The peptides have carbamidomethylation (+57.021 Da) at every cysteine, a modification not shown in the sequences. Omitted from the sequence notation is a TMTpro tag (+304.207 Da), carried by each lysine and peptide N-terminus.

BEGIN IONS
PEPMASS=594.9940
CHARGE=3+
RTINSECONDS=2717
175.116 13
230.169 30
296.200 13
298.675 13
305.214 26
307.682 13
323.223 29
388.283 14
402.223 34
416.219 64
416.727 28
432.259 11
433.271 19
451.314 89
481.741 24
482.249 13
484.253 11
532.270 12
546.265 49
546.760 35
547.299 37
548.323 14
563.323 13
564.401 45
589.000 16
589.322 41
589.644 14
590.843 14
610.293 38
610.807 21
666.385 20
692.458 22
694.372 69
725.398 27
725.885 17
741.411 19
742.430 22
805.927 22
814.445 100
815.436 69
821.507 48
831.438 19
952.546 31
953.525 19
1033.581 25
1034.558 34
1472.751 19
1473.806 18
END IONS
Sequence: QNFHMEQLK (confidence 99%)
Formula: C67[13C]14H129N17[15N]4O21S
Mass error: -8.0 ppm
Matched intensity: 44%
Bonds covered: 7 of 8
Neutral mass: 1781.960 Da
Residues the ladder does not order: N2-F3
Annotated peaks:
y1 +K	451.314
y2 +L	564.401
y3 +Q	692.458
y4 +E	821.507
y5 +M	952.546
b1 +Q	433.271
b3 +NF	694.372
b4 +H	831.438
b4++	416.219
b5++ +M	481.741
b6++ +E	546.265
b7++ +Q	610.293
a3	666.385
parent-H2O+++	589.000
parent-NH3+++	589.322
cleaved tag	305.214

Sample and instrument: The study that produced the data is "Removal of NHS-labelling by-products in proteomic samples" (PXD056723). The study's record names Homo sapiens and Bos taurus. The sample: strain: Expi293; material: cell line tryptic peptides; treatment: Tris quench. Digestion was done with trypsin. The peptide ions were fragmented by HCD; the mass spectrometer was Orbitrap Ascend.